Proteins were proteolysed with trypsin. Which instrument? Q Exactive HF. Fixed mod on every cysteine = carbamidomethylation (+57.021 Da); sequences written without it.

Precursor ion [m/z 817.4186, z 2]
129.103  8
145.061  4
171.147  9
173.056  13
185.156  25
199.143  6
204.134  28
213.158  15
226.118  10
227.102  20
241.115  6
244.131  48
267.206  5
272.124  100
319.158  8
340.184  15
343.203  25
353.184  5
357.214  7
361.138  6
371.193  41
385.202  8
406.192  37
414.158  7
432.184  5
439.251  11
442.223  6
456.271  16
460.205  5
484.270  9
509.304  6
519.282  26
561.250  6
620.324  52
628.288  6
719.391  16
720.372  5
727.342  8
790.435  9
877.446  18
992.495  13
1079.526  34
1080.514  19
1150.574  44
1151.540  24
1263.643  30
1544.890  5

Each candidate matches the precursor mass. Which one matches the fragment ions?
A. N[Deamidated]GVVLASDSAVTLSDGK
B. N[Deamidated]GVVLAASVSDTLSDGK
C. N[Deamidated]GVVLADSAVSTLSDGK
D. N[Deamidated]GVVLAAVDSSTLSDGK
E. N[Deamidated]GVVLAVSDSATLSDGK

Answer: A
The b and y ion matches total 16 for A, 12 for B, 13 for C, 12 for D and 12 for E.

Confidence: very strong
Assignments:
y1-H2O+: 129.103
a2+: 145.061
b2+: 173.056
int(VV): 199.143
y2+: 204.134
int(VL): 213.158
a3+: 244.131
b3+: 272.124
y3+: 319.158
b4-H2O+: 353.184
int(ASDS): 361.138
b4+: 371.193
y4+: 406.192
b5+: 484.270
y5+: 519.282
y6+: 620.324
y7+: 719.391
y8+: 790.435
y9+: 877.446
y10+: 992.495
y11+: 1079.526
y12+: 1150.574
y13+: 1263.643